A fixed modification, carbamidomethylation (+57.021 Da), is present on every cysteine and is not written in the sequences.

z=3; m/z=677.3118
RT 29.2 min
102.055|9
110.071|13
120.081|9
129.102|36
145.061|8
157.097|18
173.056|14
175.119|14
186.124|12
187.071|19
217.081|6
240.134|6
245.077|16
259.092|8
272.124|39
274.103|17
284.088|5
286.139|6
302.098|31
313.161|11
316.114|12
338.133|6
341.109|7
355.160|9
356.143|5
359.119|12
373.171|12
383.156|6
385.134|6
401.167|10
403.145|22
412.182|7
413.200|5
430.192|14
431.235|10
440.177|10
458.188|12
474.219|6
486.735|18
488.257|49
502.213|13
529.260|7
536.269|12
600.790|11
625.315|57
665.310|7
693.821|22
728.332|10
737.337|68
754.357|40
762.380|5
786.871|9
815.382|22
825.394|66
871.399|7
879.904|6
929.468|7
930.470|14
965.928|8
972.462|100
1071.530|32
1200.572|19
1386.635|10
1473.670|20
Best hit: VGDEGVSGEEVFAEHGGQAR, probability 99%
Molecular formula: C84H128N26O33; Calculated monoisotopic mass: 2028.9137 Da; Intensity explained: 89%; Backbone bonds with an ion: 17 of 19; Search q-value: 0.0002; Taxon: Homo sapiens; Precursor neutral mass: 2028.914 Da; Order not fixed by the main ion series: G17-A19
What each peak is:
102.055|9 [imm(E)]
110.071|13 [imm(H)]
120.081|9 [imm(F)]
129.102|36 [a2+]
145.061|8 [internal SG]
157.097|18 [b2+]
173.056|14 [internal GD]
175.119|14 [y1+]
186.124|12 [?]
187.071|19 [internal EG]
217.081|6 [internal DE-CO]
240.134|6 [?]
245.077|16 [internal DE]
259.092|8 [internal EE]
272.124|39 [b3+]
274.103|17 [internal SGE]
284.088|5 [internal GDE-H2O]
286.139|6 [internal EGV]
302.098|31 [internal GDE]
313.161|11 [y6++]
316.114|12 [internal GEE]
338.133|6 [?]
341.109|7 [?]
355.160|9 [?]
356.143|5 [?]
359.119|12 [internal GDEG]
373.171|12 [a4+]
383.156|6 [b4-H2O+]
385.134|6 [?]
401.167|10 [b4+]
403.145|22 [internal SGEE]
412.182|7 [?]
413.200|5 [y8++]
430.192|14 [a5+]
431.235|10 [y4+]
440.177|10 [b5-H2O+]
458.188|12 [b5+]
474.219|6 [?]
486.735|18 [y9++]
488.257|49 [y5+]
502.213|13 [?]
529.260|7 [?]
536.269|12 [y10++]
600.790|11 [y11++]
625.315|57 [y6+]
665.310|7 [y12++]
693.821|22 [y13++]
728.332|10 [y14-H2O++]
737.337|68 [y14++]
754.357|40 [y7+]
762.380|5 [?]
786.871|9 [y15++]
815.382|22 [y16++]
825.394|66 [y8+]
871.399|7 [?]
879.904|6 [y17++]
929.468|7 [?]
930.470|14 [?]
965.928|8 [y19++]
972.462|100 [y9+]
1071.530|32 [y10+]
1200.572|19 [y11+]
1386.635|10 [y13+]
1473.670|20 [y14+]

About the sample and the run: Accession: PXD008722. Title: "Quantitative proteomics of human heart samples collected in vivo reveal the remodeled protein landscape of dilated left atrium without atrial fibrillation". Species sampled: Homo sapiens. Sample conditions: material: right atrium biopsy; clinical group: mitral valve regurgitation; fraction: 11. Digest: trypsin. Spectra from Q Exactive, fragmentation method HCD.